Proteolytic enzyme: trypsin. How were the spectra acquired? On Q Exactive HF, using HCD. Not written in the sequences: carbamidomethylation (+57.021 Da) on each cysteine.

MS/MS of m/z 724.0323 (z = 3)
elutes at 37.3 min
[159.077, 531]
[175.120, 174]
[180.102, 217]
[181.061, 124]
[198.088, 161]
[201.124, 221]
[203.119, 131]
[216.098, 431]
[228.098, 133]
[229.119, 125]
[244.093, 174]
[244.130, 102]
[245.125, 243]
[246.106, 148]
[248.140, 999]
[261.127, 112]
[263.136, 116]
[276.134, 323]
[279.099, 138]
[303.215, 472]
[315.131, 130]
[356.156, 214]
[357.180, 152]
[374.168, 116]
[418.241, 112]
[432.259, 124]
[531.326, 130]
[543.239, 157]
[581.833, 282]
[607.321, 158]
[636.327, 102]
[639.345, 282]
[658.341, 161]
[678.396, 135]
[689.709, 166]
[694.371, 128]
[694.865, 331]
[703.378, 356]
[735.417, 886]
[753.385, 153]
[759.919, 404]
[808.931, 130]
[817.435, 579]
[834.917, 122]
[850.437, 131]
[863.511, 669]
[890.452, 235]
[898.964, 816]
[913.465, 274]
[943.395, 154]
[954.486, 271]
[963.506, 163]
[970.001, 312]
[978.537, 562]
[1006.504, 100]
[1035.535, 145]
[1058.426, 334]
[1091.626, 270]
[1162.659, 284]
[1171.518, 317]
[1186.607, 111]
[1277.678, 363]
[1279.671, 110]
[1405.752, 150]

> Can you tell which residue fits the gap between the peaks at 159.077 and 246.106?
A residue mass of 87.032, that of serine (S), matches the observed gap of 87.029.

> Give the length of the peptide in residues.
Number of residues: 19.

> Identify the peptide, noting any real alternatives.
TGSQYDIQDAIDKGFIDRK
Est. probability: 0.99

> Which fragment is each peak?
b2	159.077
int(SQ-18)	198.088
int(DI-28)	201.124
int(SQ)	216.098
b3-18	228.098
int(DI)	229.119
int(QD)	244.093
int(DK)	244.130
b3	246.106
int(YD)	279.099
y2	303.215
int(QDA)	315.131
b4-18	356.156
int(DIQ)	357.180
b4	374.168
y3	418.241
y7(2+)	432.259
y4	531.326
y10(2+)	581.833
y11(2+)	639.345
y5	678.396
y12-18(2+)	694.371
y12-17(2+)	694.865
y12(2+)	703.378
y6	735.417
y13(2+)	759.919
y14(2+)	817.435
y7	863.511
y15-17(2+)	890.452
y15(2+)	898.964
y16-17(2+)	954.486
y8	978.537
y17(2+)	1006.504
y9	1091.626
y10	1162.659
y11	1277.678
y12	1405.752

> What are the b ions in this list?
b2, b3 and b4.